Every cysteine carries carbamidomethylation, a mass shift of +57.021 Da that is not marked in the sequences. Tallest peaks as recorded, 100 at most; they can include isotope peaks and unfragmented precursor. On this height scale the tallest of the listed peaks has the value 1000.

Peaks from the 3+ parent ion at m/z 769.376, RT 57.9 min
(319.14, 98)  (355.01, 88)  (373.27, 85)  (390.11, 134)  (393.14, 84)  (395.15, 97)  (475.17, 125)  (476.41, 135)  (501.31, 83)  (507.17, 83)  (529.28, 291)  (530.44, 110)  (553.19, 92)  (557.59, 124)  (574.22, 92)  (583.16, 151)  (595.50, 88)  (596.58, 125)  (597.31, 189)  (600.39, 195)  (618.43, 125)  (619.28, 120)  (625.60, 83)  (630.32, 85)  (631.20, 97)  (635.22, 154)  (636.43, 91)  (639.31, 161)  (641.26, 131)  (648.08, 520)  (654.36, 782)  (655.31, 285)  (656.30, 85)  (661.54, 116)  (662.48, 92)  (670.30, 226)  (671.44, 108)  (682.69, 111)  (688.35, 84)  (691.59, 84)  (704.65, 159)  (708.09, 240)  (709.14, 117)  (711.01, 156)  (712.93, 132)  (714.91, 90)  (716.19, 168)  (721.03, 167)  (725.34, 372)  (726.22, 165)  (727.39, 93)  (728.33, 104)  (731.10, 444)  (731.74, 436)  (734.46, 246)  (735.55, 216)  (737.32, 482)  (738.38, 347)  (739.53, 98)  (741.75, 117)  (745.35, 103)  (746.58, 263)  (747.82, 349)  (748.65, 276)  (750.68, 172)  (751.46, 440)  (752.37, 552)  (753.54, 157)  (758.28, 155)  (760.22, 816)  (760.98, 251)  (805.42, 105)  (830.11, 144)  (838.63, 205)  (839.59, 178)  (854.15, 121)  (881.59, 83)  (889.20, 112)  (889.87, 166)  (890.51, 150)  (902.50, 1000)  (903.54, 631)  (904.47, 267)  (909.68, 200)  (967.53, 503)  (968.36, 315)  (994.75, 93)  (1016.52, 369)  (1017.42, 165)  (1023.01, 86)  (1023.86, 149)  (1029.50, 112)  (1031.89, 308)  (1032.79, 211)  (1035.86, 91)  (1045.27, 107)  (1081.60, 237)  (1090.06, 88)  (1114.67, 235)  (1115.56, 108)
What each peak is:
y3: 319.14
b4: 501.31
y5: 529.28
y5 M+1: 530.44
y6: 600.39
b5: 648.08
b10^2+: 670.30
y12^2+: 708.09
y18^3+: 731.10
y7: 737.32
y14^2+: 830.11
y9 or y16^2+: 967.53
b8: 1029.50
y17^2+: 1031.89
y10: 1114.67
y10 M+1: 1115.56
Proposed peptide: DKEKFDEHYFETHAPITAK
Chance of being right: 0.99
Mods: none
Chemical formula: C105H152N26O33
Theoretical neutral mass: 2305.1015 Da
Explained intensity: 20%
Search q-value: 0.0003
Organism: Thermaerobacillus caldiproteolyticus
Neutral mass: 2305.106 Da
Stretches of unproven order: E3-K4, D6-E7, E11-T12, P15-I16, T17-K19

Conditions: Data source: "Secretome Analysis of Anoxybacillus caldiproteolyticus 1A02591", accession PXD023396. Species sampled: Thermaerobacillus caldiproteolyticus. The sample: strain: 1A02591; material: culture supernatant (secretome); medium: casein medium (0.3% casein, 0.2% yeast extract, artificial seawater, pH 7.5); time: 12 h growth at 55°C; extract: TCA/acetone precipitated proteins, trypsin digest; genome: JAEILW000000000. The digesting enzyme was trypsin. Mass spectrometer: LTQ Orbitrap Elite. Fragmentation method: CID. Fragments were measured at unit resolution, so match them within 0.5 m/z.